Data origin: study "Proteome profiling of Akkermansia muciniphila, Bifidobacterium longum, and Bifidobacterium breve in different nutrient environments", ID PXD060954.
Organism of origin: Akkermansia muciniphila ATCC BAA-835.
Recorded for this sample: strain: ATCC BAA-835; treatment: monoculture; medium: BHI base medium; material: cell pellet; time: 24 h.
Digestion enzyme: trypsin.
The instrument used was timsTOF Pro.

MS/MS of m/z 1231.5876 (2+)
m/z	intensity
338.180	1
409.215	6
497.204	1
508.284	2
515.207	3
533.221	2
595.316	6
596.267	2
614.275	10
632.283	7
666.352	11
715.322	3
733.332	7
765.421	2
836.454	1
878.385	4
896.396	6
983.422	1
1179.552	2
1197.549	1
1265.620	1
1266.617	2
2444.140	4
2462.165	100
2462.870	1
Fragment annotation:
2462.165,p
666.352,y6
614.275,b6-H2O
733.332,b7
632.283,b6
896.396,b8
595.316,y5
409.215,y3
878.385,b8-H2O
515.207,b5-H2O
715.322,b7-H2O
1179.552,b11-H2O
1266.617,y12 13C
765.421,y7
533.221,b5
508.284,y4
983.422,b9
1265.620,y12
338.180,y2
1197.549,b11
836.454,y8
Assignment: SDQTTVTYSTIDANEAVASVAYR
Estimated confidence: 99%
PTMs: none; Elemental formula: C104H164N28O41; Calculated monoisotopic mass: 2461.1609 Da; Explained intensity: 96%; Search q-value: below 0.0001; Protein: Pyruvate flavodoxin/ferredoxin oxidoreductase domain protein (Amuc_0799, B2UQ98); Species: Akkermansia muciniphila; Observed mass: 2461.161 Da